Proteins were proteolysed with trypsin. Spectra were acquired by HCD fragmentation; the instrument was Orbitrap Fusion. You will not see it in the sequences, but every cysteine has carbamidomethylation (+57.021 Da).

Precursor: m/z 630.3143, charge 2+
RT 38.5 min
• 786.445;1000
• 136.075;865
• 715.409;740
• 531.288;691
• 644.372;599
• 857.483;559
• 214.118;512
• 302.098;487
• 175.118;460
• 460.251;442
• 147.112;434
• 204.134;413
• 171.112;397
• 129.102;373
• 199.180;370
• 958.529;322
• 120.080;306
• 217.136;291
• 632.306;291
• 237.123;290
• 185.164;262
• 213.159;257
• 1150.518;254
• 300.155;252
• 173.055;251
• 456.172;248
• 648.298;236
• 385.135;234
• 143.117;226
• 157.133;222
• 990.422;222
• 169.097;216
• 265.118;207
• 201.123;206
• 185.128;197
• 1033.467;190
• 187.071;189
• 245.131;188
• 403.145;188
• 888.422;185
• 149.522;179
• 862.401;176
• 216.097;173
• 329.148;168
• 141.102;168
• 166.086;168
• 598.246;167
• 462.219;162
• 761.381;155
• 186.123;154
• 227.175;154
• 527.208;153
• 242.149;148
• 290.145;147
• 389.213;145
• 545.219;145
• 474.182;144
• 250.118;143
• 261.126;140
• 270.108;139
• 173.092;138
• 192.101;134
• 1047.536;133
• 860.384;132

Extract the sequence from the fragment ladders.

For precursor m/z 630.3143 and charge 2+: neutral mass 1258.614 Da.

Here is the y series, read from the C-terminus and starting from water plus a proton (19.018):
y1 175.118: +156.100 = R
y2 290.145: +115.027 = D
y3 389.213: +99.068 = V
y4 460.251: +71.038 = A
y5 531.288: +71.037 = A
y6 644.372: +113.084 = L/I
y7 715.409: +71.037 = A
y8 786.445: +71.036 = A
y9 857.483: +71.038 = A
y10 958.529: +101.046 = T
Delta (MH+ - last y): 301.09 = a mass that would fit D + W

b series, reading in from the N-terminus, initial value a proton (1.007):
b2 173.055: +172.048 = a mass that would fit D + G
b3 302.098: +129.043 = E
b4 403.145: +101.047 = T
b5 474.182: +71.037 = A
b6 545.219: +71.037 = A

Sequence with mass gaps: [gap 172.048]ETAAALAAVDR. Mass does not tell L from I, so L stands for either.

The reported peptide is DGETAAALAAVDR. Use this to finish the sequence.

DG weighs 172.048, for the gap of 172.048.
Peptide mass: 1258.615 Da (calculated).

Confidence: 0.99
Fragment assignments:
  786.445 y8
  715.409 y7
  531.288 y5
  644.372 y6
  857.483 y9
  214.118 int. AAA
  302.098 b3
  175.118 y1
  460.251 y4
  958.529 y10
  173.055 b2
  456.172 b5-H2O
  385.135 b4-H2O
  403.145 b4
  598.246 b7-H2O
  527.208 b6-H2O
  242.149 int. AAV
  290.145 y2
  389.213 y3
  545.219 b6
  474.182 b5